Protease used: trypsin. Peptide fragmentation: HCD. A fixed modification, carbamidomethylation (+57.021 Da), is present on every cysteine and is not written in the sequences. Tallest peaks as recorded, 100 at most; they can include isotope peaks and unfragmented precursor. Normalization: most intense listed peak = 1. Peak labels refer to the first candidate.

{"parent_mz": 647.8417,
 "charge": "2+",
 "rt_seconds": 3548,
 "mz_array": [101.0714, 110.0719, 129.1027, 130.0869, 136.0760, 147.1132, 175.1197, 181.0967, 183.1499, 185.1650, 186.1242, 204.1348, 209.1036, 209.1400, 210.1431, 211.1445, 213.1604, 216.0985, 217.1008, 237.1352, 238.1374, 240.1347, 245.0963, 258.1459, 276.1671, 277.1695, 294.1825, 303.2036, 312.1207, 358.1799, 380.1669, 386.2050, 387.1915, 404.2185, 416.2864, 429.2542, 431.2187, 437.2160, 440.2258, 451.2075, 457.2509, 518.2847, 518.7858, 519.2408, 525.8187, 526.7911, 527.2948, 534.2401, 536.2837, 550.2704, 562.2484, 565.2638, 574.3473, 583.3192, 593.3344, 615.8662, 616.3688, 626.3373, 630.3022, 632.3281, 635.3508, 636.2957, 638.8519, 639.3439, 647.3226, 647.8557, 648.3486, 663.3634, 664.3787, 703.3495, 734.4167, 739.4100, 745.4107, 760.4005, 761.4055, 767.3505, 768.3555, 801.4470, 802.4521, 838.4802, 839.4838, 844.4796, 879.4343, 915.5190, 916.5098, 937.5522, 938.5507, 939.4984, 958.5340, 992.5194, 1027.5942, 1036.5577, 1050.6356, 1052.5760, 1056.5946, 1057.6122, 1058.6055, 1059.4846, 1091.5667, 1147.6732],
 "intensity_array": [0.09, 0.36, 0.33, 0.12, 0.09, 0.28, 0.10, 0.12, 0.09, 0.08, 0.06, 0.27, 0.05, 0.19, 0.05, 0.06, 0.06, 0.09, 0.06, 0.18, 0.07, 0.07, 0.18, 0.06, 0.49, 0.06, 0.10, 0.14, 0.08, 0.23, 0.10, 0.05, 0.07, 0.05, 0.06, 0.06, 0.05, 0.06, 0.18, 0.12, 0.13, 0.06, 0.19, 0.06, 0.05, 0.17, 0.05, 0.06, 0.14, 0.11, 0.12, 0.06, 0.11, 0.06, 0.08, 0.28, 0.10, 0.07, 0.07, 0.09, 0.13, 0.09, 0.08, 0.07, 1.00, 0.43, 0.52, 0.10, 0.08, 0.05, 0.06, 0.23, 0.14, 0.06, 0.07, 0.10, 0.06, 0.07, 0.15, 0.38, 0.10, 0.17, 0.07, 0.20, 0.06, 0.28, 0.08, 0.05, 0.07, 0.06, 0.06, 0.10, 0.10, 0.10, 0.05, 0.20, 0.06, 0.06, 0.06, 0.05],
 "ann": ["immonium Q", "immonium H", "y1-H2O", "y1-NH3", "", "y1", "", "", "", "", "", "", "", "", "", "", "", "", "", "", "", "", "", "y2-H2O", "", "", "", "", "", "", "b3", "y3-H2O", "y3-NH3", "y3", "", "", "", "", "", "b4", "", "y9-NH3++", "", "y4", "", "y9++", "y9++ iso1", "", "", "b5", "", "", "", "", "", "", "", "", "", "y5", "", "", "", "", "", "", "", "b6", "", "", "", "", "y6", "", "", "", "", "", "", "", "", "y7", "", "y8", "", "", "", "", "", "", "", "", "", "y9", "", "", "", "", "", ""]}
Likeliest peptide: (carb)-AQHAVILDQEK
Estimated confidence: 0.85
Also possible: none of these (prob. 0.15)
Mods: carbamylation on the N-terminus; Molecular formula: C55H91N17O19; Measured neutral mass: 1293.669 Da